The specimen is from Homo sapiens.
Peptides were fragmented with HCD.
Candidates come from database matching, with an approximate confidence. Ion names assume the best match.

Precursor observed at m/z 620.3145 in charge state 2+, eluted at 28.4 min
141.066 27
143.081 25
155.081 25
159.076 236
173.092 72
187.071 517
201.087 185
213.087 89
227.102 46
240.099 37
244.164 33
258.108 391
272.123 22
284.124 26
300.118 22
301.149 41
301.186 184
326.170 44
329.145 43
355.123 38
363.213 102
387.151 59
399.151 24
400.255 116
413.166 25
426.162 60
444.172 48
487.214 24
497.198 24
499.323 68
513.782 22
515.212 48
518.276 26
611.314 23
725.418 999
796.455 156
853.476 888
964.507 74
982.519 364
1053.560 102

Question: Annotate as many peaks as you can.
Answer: 244.164 = y2 +PK, 301.186 = y3 +G, 400.255 = y4 +V, 499.323 = y5 +V, 725.418 = y7 +PE, 363.213 = y7 2+, 796.455 = y8 +A, 853.476 = y9 +G, 982.519 = y10 +E, 1053.560 = y11 +A, 187.071 = b2 +DA, 258.108 = b3 +A, 387.151 = b4 +E, 444.172 = b5 +G, 515.212 = b6 +A, 964.507 = y10-H2O, 518.276 = y11-H2O 2+, 240.099 = b3-H2O, 426.162 = b5-H2O, 497.198 = b6-H2O, 159.076 = a2, 487.214 = a6, 611.314 = p-H2O 2+, 143.081 = int(AA), 155.081 = int(GP), 173.092 = int(AE-CO), 201.087 = int(AE), 227.102 = int(PE), 272.123 = int(AAE), 326.170 = int(PEV), 329.145 = int(AAEG)

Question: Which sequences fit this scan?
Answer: DAAEGAPEVVGPK
Est. probability: 99%
Alternatives: -